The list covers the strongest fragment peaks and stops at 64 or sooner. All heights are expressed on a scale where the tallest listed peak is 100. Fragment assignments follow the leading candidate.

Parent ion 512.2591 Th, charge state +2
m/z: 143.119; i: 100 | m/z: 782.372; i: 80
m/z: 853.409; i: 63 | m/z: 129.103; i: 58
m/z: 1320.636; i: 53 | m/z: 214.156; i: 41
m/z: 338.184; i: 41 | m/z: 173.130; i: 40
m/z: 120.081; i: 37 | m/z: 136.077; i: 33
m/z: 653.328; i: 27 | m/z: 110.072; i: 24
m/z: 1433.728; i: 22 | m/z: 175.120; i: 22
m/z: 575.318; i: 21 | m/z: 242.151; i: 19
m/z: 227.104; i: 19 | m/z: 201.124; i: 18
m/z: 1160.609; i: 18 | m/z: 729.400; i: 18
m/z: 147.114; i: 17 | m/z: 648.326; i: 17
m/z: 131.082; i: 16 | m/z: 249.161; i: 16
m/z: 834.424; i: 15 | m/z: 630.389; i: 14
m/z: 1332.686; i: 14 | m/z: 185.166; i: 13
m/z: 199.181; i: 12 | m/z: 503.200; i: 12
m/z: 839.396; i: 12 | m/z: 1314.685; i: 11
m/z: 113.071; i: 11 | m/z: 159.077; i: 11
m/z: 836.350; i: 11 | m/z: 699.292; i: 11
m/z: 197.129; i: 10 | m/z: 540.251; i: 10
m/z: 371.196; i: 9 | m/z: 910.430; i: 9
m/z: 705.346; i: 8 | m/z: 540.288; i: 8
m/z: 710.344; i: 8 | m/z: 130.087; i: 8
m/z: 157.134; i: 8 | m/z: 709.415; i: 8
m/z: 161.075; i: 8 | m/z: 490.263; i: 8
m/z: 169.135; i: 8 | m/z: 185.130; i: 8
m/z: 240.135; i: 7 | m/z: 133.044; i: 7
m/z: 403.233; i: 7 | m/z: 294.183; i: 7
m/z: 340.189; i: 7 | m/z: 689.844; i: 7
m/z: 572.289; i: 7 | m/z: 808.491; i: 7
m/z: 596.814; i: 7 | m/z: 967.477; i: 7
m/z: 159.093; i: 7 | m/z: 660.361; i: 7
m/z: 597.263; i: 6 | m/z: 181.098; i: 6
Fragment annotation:
175.120,y1
338.184,y2
653.328,y5
782.372,y6
853.409,y7
242.151,b2
371.196,b3
143.119,a1
214.156,a2
136.077,Y immonium
Top hit: (cam)-LAELSDYR
Match probability: 0.70
Other candidates: none

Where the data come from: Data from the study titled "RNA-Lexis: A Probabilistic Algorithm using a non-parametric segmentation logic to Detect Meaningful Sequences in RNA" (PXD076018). Biological source: Homo sapiens. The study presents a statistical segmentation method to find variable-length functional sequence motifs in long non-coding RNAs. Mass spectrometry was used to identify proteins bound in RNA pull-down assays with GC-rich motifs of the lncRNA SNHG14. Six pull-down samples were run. Digestion was done with trypsin. The spectra were recorded on Orbitrap Exploris 480. Fragments with a clear isotope pattern were recalculated as singly charged ions.